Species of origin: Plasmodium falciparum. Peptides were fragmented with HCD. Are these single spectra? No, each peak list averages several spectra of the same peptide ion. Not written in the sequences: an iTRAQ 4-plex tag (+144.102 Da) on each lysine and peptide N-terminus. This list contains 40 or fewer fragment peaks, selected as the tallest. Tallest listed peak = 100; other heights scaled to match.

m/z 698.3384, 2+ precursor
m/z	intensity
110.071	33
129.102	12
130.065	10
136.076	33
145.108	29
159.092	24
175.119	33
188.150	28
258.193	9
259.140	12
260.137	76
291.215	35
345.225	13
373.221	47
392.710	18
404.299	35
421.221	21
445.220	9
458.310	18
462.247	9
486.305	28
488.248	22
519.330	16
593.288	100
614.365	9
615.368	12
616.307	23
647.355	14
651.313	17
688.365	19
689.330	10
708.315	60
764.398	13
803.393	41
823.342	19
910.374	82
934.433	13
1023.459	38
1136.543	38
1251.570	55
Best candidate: DLLSDDMWTR (secure, 99%)
Modifications: only the fixed ones | Explained intensity: 63% | Bonds covered: 8 of 9 | Order not fixed by the main ion series: W8-T9
Peak labels: 145.108 is intact tag; 159.092 is immonium W; 175.119 is y1; 259.140 is y2-NH3; 260.137 is b1; 345.225 is a2; 373.221 is b2; 445.220 is y3-NH3; 458.310 is a3; 462.247 is y3; 486.305 is b3; 593.288 is y4; 688.365 is b5; 689.330 is parent-H2O 2+; 708.315 is y5; 803.393 is b6; 823.342 is y6; 910.374 is y7; 934.433 is b7; 1023.459 is y8; 1136.543 is y9